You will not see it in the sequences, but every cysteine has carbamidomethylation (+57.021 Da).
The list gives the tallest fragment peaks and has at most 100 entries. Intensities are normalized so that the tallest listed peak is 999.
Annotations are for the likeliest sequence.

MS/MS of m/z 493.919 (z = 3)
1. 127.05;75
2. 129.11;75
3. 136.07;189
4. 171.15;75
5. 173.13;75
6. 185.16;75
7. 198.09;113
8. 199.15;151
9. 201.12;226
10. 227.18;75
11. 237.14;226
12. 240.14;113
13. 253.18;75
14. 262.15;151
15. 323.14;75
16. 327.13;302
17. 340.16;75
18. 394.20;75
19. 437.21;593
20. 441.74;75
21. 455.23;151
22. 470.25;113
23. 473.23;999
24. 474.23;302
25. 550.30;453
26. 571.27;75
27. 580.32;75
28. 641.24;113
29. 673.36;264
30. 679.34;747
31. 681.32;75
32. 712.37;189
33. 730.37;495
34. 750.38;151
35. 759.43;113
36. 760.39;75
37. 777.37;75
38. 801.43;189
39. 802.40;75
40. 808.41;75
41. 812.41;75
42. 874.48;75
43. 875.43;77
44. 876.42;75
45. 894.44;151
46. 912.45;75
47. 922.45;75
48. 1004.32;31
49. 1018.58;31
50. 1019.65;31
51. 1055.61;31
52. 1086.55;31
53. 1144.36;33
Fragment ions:
201.12 int SL
237.14 b2
327.13 int PND
437.21 b4
455.23 y4-H2O
473.23 y4
550.30 b5
673.36 y6
679.34 b6
712.37 y7-H2O
730.37 y7
750.38 b7
801.43 y8
876.42 b9-H2O
894.44 b9
912.45 y9-H2O
1086.55 b11-H2O
Candidate peptides:
#1 HVEAIEAGSLPNDK (confident)
Molecular formula: C63H102N18O23
Protein: ubiquitinyl hydrolase 1 (LOC101495435, A0A1S2Z4K0)
Observed mass: 1478.735 Da

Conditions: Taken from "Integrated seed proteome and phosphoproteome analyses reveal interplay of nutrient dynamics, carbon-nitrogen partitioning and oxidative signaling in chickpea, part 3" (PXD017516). The sample originates from Cicer arietinum. For digestion, trypsin was used. The mass spectrometer used for acquisition was TripleTOF 6600.